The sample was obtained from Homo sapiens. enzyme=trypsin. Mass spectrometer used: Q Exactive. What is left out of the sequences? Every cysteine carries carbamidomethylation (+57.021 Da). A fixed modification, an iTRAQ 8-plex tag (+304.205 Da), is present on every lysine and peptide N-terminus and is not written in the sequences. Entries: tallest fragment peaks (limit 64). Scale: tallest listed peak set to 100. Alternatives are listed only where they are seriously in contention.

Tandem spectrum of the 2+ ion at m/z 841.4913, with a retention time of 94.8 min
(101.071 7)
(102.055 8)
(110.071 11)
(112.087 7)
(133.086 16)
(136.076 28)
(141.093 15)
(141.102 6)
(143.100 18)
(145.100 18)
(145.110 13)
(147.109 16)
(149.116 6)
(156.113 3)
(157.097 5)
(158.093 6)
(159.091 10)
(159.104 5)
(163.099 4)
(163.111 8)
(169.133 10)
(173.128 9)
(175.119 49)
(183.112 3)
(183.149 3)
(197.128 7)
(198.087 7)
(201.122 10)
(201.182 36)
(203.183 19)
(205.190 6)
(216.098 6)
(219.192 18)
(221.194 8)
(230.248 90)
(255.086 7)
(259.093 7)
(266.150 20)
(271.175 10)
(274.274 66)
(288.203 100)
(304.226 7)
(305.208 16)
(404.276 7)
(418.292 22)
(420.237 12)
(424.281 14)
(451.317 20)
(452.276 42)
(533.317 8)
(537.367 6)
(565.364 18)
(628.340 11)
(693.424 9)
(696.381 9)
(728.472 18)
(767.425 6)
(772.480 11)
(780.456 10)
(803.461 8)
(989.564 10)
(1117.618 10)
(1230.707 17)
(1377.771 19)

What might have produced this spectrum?
FIQSVLSSIDLR
Conf.: 0.99
Other contenders: nothing close

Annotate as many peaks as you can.
101.071	imm(Q)
112.087	imm(R-NH3)
158.093	y1-NH3
175.119	y1
271.175	y2-NH3
288.203	y2
424.281	a1
452.276	b1
537.367	a2
565.364	b2
693.424	b3
780.456	b4
803.461	y7
989.564	y9
1117.618	y10
1230.707	y11

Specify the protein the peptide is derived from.
Phosphoglucomutase-like protein 5 (PGM5, Q15124), residues 44 to 55.

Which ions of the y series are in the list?
y1, y2, y7, y9, y10 and y11.

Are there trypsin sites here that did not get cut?
Zero.

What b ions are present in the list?
b1, b2, b3 and b4.